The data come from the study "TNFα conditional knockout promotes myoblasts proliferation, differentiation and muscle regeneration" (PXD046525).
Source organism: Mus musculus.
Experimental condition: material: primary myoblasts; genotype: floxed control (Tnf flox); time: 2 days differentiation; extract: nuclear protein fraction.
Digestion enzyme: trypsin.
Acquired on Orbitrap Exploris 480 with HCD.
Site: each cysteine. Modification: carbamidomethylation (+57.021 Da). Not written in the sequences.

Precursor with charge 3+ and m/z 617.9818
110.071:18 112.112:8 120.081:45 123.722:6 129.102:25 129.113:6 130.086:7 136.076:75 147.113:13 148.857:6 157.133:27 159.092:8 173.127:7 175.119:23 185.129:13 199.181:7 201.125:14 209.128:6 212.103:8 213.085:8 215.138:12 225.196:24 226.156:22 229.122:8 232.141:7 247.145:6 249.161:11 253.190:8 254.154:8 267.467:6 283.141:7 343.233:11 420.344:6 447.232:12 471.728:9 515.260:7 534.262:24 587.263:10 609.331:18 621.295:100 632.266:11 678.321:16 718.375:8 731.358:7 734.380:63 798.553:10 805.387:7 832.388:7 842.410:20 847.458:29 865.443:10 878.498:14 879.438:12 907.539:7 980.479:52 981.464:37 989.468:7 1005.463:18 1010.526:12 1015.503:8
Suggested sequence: ALNSDMPLYILSSSQGR
Reliability: almost certain
Modified residues: none; Elemental formula: C79H130N22O27S; Error: +2.1 ppm; Matched intensity: 46%; Backbone bonds with an ion: 10 of 16; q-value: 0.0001; Neutral mass: 1850.924 Da
Assigned peaks: 129.113 (R immonium) | 136.076 (Y immonium) | 157.133 (a2) | 173.127 (LS-CO internal) | 175.119 (y1) | 185.129 (b2) | 201.125 (LS internal) | 232.141 (y2) | 447.232 (y4) | 534.262 (y5) | 621.295 (y6) | 632.266 (b6) | 734.380 (y7) | 842.410 (b8) | 847.458 (y8) | 1005.463 (b9) | 1010.526 (y9)